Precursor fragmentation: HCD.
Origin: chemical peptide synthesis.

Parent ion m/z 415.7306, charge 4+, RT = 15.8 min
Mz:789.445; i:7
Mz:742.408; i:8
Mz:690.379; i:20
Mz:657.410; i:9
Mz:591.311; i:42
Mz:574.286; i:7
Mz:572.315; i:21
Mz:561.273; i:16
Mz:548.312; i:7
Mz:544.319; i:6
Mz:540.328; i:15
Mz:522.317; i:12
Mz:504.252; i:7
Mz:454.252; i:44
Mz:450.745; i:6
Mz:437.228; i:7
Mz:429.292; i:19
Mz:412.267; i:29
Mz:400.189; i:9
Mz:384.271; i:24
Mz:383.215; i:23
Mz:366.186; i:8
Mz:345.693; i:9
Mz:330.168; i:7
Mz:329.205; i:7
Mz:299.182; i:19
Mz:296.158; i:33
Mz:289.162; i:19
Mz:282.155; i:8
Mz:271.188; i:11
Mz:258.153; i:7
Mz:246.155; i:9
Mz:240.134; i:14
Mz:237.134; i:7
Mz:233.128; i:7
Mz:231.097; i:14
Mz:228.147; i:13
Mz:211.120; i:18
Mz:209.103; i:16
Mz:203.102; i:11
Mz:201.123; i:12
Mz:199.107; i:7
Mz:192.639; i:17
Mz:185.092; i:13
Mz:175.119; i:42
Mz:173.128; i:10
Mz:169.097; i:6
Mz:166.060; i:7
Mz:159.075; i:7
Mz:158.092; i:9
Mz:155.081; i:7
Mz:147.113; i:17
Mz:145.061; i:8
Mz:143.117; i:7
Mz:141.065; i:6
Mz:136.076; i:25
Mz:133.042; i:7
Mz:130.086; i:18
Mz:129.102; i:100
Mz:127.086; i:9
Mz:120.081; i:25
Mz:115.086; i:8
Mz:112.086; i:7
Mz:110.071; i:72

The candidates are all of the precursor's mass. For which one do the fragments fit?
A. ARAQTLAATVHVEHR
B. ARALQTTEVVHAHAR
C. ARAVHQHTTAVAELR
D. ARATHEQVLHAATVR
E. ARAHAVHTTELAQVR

Select B (ARALQTTEVVHAHAR).

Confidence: 99%
Fragment ions: 110.071: imm(H); 112.086: imm(R-NH3); 158.092: y1-NH3; 175.119: y1; 185.092: internal-TT-H2O; 203.102: internal-TT; 209.103: internal-HA; 211.120: b2-NH3; 228.147: b2; 231.097: internal-TE; 237.134: internal-VH; 246.155: y2; 271.188: a3; 282.155: b3-NH3; 296.158: y5++; 299.182: b3; 330.168: internal-TEV; 345.693: y6++; 366.186: y3-NH3; 383.215: y3; 384.271: a4; 412.267: b4; 437.228: y4-NH3; 450.745: y8-H2O++; 454.252: y4; 522.317: b5-H2O; 540.328: b5; 574.286: y5-NH3; 591.311: y5; 690.379: y6; 789.445: y7